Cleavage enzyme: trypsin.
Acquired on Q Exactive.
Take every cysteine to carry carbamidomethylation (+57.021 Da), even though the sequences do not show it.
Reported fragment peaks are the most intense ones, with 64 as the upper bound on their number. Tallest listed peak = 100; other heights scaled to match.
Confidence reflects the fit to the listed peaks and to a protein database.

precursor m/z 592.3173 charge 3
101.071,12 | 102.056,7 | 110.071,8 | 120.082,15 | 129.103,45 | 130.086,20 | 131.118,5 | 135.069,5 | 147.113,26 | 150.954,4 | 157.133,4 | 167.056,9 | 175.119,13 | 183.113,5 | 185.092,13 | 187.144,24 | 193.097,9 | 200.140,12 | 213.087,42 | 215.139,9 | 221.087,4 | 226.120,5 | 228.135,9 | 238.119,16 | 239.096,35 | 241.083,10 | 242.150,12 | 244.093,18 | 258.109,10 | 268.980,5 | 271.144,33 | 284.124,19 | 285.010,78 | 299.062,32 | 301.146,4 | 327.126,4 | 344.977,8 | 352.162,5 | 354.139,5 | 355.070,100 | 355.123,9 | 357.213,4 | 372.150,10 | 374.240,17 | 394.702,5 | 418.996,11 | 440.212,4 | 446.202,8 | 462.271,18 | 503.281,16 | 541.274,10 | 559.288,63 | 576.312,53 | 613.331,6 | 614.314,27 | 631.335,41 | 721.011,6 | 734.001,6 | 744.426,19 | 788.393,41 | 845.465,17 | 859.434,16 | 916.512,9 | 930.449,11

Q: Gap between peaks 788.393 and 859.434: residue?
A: The distance between the peaks is 71.041, which fits the residue mass of alanine (A), 71.037.

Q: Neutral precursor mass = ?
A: Multiplying (m/z − 1.00728) by 3 gives a neutral mass of 1773.930 Da.

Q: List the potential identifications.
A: KGYINPDAATLQENIK [99%]

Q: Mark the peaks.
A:
m/z 559.288: b5-NH3
m/z 576.312: b5
m/z 129.103: y1-H2O
m/z 788.393: b7
m/z 631.335: y5
m/z 614.314: y5-NH3
m/z 147.113: y1
m/z 130.086: y1-NH3
m/z 744.426: y6
m/z 284.124: int(PDA)
m/z 462.271: b4
m/z 374.240: y3
m/z 845.465: y7
m/z 859.434: b8
m/z 503.281: y4
m/z 101.071: imm. Q
m/z 258.109: int(DAA)
m/z 372.150: int(QEN)
m/z 916.512: y8
m/z 102.056: imm. E
m/z 613.331: y5-H2O
m/z 354.139: int(QEN-H2O)
m/z 394.702: b7++
m/z 440.212: int(INPD)
m/z 357.213: y3-NH3

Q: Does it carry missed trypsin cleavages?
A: Cleavage was missed after K1, for a total of 1.